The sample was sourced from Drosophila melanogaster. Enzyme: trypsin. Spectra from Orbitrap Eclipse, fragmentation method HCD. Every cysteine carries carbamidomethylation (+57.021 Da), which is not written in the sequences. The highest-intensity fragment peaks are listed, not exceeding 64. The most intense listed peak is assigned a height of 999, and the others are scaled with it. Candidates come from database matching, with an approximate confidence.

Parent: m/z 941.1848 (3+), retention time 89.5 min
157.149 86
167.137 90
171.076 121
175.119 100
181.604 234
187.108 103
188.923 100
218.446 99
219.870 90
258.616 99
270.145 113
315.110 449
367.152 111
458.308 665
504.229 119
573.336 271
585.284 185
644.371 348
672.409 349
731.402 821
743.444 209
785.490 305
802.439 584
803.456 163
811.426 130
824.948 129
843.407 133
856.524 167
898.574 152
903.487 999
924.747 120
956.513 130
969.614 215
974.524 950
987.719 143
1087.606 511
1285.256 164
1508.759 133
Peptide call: TSVTDVEFAPKYLGLLLATASADGIIR (0.90)
Modified residues: none | Formula: C128H209N31O40 | Intensity explained: 67% | Bond coverage: 12 of 26 | Source protein: Nucleoporin seh1 (Nup44A, Q7K2X8) | Protein positions: 115-141
Assignments: 175.119 y1 +R | 458.308 y4 +GII | 573.336 y5 +D | 644.371 y6 +A | 731.402 y7 +S | 802.439 y8 +A | 903.487 y9 +T | 974.524 y10 +A | 1087.606 y11 +L | 504.229 b5 | 1508.759 b14 | 811.426 b15++ +L | 956.513 y10-H2O | 171.076 b2-H2O | 270.145 b3-H2O | 585.284 b6-H2O | 187.108 internal-SV | 672.409 internal-PKYLGL